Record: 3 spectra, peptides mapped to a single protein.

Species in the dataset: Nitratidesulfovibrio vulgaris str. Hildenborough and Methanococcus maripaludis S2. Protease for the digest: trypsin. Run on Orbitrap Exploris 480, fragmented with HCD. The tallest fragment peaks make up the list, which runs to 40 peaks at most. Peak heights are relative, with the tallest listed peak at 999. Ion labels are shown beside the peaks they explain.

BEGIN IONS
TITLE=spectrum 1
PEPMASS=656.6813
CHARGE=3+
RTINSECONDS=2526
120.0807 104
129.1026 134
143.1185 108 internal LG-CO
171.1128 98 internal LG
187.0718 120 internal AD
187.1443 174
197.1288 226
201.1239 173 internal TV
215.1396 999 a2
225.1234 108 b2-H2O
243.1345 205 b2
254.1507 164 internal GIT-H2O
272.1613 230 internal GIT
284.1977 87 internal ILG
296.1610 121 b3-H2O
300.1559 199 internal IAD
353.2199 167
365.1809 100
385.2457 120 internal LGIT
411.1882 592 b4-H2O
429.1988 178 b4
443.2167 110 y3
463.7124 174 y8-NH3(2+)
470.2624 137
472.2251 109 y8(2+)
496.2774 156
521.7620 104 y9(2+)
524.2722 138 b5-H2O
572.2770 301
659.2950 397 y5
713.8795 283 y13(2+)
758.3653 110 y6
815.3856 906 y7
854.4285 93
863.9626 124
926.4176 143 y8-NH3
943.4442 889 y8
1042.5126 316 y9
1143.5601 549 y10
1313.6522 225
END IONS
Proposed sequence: EIADILGITVQGVSEHMR
Assignment confidence: near certain, 99%

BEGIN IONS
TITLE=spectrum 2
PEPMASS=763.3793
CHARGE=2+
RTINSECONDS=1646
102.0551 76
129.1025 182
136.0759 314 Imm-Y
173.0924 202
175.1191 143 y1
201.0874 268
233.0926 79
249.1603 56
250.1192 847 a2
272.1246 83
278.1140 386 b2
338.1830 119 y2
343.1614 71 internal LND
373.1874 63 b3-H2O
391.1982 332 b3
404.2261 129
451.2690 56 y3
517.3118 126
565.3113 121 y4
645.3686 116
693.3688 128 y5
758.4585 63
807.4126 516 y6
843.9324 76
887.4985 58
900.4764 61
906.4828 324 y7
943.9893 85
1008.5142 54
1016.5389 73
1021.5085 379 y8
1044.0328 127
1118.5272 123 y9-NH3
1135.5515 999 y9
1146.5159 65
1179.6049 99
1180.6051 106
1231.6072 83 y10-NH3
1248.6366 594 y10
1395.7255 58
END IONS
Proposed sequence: NYLNDVNQNLYR
Assignment confidence: near certain, 99%

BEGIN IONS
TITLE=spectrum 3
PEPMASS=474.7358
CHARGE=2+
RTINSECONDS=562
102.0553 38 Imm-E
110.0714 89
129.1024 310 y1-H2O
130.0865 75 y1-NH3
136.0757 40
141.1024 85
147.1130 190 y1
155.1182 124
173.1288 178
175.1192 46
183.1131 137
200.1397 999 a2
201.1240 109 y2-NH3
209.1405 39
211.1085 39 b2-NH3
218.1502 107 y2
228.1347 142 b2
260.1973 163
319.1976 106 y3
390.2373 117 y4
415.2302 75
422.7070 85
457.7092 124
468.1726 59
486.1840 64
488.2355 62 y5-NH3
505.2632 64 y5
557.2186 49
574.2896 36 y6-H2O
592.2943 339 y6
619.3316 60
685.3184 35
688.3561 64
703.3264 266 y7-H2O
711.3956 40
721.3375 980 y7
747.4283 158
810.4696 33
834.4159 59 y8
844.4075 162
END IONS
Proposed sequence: NIESDATAK
Assignment confidence: near certain, 99%

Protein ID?
Conserved hypothetical archaeal protein (MMP1052, Q6LYD9, Methanococcus maripaludis).

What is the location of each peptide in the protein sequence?
EIADILGITVQGVSEHMR (26-43), NYLNDVNQNLYR (78-89), NIESDATAK (122-130).

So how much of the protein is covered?
The peptides cover 39 of the 264 residues, i.e. 15%.